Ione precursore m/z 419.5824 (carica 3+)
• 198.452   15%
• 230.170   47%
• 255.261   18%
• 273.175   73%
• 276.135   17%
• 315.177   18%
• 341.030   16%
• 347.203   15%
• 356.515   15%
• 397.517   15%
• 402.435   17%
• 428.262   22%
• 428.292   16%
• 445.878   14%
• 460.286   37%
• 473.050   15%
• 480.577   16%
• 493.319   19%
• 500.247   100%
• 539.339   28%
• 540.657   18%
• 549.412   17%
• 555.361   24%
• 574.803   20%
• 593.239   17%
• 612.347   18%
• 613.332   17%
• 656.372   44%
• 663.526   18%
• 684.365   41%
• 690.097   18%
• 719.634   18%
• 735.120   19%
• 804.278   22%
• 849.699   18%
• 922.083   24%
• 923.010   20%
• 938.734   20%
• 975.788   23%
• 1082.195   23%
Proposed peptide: LRDDIALLTAR
Conf.: secure, 99%
Also possible: none
Modifications: none
Formula: C54H97N17O17
Intensity explained: 29%
Backbone bonds with an ion: 5 of 10
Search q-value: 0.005
From protein: Mitochondria-eating protein (MGAL_10B062351, A0A8B6E895)
Protein's organism: Mytilus galloprovincialis
Annotated peaks:
• 198.452   15% = ?
• 230.170   47% = ?
• 255.261   18% = ?
• 273.175   73% = ?
• 276.135   17% = ?
• 315.177   18% = ?
• 341.030   16% = ?
• 347.203   15% = y3
• 356.515   15% = ?
• 397.517   15% = ?
• 402.435   17% = ?
• 428.262   22% = ?
• 428.292   16% = ?
• 445.878   14% = ?
• 460.286   37% = y4
• 473.050   15% = ?
• 480.577   16% = ?
• 493.319   19% = ?
• 500.247   100% = b4
• 539.339   28% = ?
• 540.657   18% = ?
• 549.412   17% = ?
• 555.361   24% = y5-H2O
• 574.803   20% = ?
• 593.239   17% = ?
• 612.347   18% = ?
• 613.332   17% = b5
• 656.372   44% = a6
• 663.526   18% = ?
• 684.365   41% = b6
• 690.097   18% = ?
• 719.634   18% = ?
• 735.120   19% = ?
• 804.278   22% = ?
• 849.699   18% = ?
• 922.083   24% = ?
• 923.010   20% = ?
• 938.734   20% = ?
• 975.788   23% = ?
• 1082.195   23% = ?

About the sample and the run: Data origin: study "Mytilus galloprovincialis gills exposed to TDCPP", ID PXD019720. The sample material stems from Mytilus galloprovincialis. The protease used was trypsin. MS instrument: LTQ Orbitrap Elite.